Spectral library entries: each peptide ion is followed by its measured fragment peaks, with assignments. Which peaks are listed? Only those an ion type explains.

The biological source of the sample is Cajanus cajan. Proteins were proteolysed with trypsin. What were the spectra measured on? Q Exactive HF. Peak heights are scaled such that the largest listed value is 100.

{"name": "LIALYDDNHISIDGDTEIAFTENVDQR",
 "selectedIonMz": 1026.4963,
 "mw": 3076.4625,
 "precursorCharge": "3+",
 "mz_array": [136.076, 157.133, 175.119, 185.128, 199.180, 227.175, 286.151, 298.212, 303.177, 411.296, 418.204, 631.312, 760.358, 861.405, 1008.474, 1055.515, 1056.521, 1079.508, 1168.601, 1192.595, 1193.598, 1255.628, 1709.750],
 "intensity_array": [15, 6, 22, 6, 68, 53, 7, 60, 100, 8, 14, 29, 30, 59, 87, 7, 7, 83, 6, 19, 24, 6, 6],
 "ann": ["immonium Y", "internal IA-28", "y1", "internal IA", "a2", "b2", "y2-17", "b3", "y2", "b4", "y3", "y5", "y6", "y7", "y8", "b9", "b9 iso1", "y9", "b10", "y10", "y10 iso1", "b11", "y15"]}
Conf.: 99%

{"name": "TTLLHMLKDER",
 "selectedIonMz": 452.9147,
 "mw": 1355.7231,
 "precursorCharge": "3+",
 "mz_array": [158.092, 175.108, 175.119, 185.092, 187.144, 203.102, 215.139, 223.155, 251.150, 269.107, 304.161, 364.234, 382.190, 396.207, 419.188, 464.737, 495.275, 521.280, 547.283, 577.823, 660.367, 791.408, 928.467],
 "intensity_array": [5, 19, 30, 10, 14, 9, 6, 5, 18, 15, 100, 14, 12, 4, 10, 32, 6, 12, 14, 6, 43, 71, 20],
 "ann": ["y1-17", "a2", "y1", "b2-18", "internal TL-28", "b2", "internal TL", "internal LH-28", "internal LH", "internal HM", "y2", "internal LLH", "internal LHM", "y6^2", "y3", "y7^2", "internal LLHM", "y8^2", "y4", "y9^2", "y5", "y6", "y7"]}
Conf.: 99%